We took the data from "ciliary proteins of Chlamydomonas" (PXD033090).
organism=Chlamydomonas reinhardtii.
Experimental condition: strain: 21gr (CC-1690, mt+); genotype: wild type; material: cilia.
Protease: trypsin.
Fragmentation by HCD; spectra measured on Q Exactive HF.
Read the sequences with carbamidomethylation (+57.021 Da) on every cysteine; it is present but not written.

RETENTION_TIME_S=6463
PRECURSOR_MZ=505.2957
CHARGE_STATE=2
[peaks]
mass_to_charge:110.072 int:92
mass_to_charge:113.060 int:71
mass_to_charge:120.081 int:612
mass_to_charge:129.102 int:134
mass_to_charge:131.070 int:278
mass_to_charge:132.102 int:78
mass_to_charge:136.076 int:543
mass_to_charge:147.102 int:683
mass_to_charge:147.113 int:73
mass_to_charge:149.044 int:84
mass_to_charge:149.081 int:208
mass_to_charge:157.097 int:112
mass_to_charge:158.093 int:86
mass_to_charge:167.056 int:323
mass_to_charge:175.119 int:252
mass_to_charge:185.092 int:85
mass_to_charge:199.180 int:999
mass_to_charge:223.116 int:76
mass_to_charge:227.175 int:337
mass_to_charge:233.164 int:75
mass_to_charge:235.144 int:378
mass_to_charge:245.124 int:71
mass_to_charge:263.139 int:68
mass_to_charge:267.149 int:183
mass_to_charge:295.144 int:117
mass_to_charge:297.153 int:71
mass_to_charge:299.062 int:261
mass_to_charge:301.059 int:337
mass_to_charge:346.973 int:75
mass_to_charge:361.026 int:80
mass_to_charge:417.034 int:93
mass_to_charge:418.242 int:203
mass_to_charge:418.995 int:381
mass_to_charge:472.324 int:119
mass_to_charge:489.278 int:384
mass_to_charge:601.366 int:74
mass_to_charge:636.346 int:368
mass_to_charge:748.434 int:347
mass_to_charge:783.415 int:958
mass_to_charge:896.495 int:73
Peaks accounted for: imm. F at 120.081, internal GV-CO at 129.102, internal GV at 157.097, y(1)-NH3 at 158.093, y(1) at 175.119, a(2) at 199.180, b(2) at 227.175, y(2)-NH3 at 245.124, internal FF-CO at 267.149, internal FF at 295.144, y(4) at 418.242, y(5) at 489.278, y(6) at 636.346, b(7) at 748.434, y(7) at 783.415, y(8) at 896.495
Possible identities:
1. IIFFAGVSR [near certain]
Modified residues: none
Bond coverage: 7 of 8
Stretches of unproven order: G6-V7